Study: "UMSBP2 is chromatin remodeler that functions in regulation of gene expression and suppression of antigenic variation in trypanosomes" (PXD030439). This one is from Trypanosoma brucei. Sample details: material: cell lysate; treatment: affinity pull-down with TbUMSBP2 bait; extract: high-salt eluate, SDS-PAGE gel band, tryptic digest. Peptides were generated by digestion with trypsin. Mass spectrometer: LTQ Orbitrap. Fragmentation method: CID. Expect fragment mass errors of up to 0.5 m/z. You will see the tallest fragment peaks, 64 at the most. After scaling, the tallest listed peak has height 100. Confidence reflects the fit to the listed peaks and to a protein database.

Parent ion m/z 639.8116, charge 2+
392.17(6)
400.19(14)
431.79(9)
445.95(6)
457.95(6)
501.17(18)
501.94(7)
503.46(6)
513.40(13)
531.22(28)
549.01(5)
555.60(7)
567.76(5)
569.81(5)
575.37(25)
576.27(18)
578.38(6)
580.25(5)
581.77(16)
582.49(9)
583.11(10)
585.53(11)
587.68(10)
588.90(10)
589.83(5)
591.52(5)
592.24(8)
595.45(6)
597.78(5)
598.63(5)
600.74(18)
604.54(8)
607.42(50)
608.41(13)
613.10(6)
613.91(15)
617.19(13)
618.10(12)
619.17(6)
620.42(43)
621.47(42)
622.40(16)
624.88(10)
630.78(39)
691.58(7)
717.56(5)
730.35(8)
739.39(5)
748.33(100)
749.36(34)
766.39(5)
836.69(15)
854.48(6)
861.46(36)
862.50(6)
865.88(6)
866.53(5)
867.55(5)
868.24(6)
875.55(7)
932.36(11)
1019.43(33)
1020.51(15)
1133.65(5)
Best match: VC(+57.02)SAIGAGGNTSGK - almost certain
Molecular formula: C50H87N17O20S | Theoretical neutral mass: 1277.6034 Da | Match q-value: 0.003 | Protein: Cytoplasmic dynein 2 light intermediate chain 1 (Tb11.01.8570, Q381A5) | Protein positions: 103-116
Peak labels:
| m/z | ion |
|---|---|
| 392.17 | y4 |
| 400.19 | b4-H2O |
| 531.22 | b5 |
| 620.42 | y7 |
| 630.78 | parent-H2O++ |
| 730.35 | y9-H2O |
| 748.33 | y9 |
| 749.36 | y9 M+1 |
| 861.46 | y10 |
| 862.50 | y10 M+1 |
| 932.36 | y11 |
| 1019.43 | y12 |
| 1020.51 | y12 M+1 |